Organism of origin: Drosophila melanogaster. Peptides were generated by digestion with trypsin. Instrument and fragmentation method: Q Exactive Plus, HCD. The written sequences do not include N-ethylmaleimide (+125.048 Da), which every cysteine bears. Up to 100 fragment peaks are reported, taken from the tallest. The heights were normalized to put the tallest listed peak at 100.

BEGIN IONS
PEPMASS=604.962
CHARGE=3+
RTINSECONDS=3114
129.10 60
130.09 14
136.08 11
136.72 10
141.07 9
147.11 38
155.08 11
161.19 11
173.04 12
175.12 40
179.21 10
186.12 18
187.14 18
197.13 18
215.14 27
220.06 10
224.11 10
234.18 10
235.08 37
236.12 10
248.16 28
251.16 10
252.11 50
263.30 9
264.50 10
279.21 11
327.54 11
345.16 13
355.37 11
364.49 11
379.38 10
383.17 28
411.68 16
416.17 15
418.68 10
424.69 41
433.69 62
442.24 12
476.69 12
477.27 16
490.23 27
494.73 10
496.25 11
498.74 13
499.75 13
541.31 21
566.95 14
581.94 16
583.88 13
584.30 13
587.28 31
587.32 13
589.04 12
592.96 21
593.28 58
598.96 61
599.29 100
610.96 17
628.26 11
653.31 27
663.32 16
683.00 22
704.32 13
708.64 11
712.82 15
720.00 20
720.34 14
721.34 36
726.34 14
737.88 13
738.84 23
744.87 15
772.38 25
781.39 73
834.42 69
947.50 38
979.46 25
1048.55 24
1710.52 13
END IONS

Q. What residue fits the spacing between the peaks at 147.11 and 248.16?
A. The peaks are 101.05 apart, matching threonine (T) with residue mass 101.05.

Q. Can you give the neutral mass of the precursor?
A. The neutral mass is 1811.864 Da, from (m/z − 1.00728) × 3.

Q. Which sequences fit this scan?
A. NHSSTTHTILEDSAATK
Estimated confidence: 0.99
Other candidates: -

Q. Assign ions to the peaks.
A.
599.29 precursor-NH3^3
781.39 y15^2
834.42 y8
433.69 b8^2
598.96 precursor-H2O^3
129.10 y1-H2O
252.11 b2
424.69 b8-H2O^2
147.11 y1
947.50 y9
235.08 b2-NH3
721.34 y7
248.16 y2
383.17 b7^2
490.23 b9^2
215.14 TI internal
772.38 y15-H2O^2
979.46 b9
1048.55 y10
738.84 b14-H2O^2
197.13 TI-H2O internal
187.14 TI-CO internal
477.27 y5
566.95 y16^3
130.09 y1-NH3
737.88 y14^2
584.30 y11-H2O^2
628.26 b6
224.11 a2